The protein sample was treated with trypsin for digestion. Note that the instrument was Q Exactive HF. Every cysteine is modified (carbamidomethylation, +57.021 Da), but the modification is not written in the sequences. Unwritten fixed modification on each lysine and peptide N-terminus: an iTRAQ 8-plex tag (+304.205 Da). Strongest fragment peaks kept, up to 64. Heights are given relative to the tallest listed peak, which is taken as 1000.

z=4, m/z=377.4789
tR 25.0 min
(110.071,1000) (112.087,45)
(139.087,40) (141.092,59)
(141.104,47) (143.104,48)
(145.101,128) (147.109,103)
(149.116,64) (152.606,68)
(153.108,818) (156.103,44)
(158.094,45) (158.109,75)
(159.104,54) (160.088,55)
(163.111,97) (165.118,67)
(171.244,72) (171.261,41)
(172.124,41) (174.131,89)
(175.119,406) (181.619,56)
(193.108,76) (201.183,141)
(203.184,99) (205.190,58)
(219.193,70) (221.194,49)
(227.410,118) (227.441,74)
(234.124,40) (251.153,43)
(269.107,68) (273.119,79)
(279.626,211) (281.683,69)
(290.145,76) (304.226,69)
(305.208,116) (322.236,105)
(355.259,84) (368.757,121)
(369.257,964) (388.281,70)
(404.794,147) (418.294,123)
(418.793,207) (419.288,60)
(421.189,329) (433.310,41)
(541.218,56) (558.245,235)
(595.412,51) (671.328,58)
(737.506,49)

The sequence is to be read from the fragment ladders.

The neutral mass calculated from the precursor m/z 377.4789 and charge 4+ is 1505.886 Da.

y series, reading in from the C-terminus, initial value water plus a proton (19.018):
y1 175.119: +156.101 = R
y2 290.145: +115.026 = D
y3 421.189: +131.044 = M
y4 558.245: +137.056 = H
y5 671.328: +113.083 = L/I
The last y ion falls 835.57 short of MH+, which corresponds to a gap that fits K(+304.21) + V, after taking off the terminal +304.21 (order open)

That gives [gap 835.57]LHMDR; these steps do not settle the rest. Leu and Ile weigh the same, so both are written L.

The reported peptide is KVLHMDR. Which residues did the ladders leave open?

(itraq8)-K(itraq8)V weighs 835.574, for the gap of 835.57.
Peptide mass: 1505.896 Da (calculated).

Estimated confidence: 99%
Matched peaks: 110.071 [Imm-H] | 369.257 [b1^2] | 175.119 [y1] | 421.189 [y3] | 558.245 [y4] | 279.626 [y4^2] | 418.793 [b2^2] | 273.119 [y2-17] | 290.145 [y2] | 269.107 [int(HM)] | 671.328 [y5] | 541.218 [y4-17] | 737.506 [b1] | 112.087 [Imm-R-17] | 158.094 [y1-17]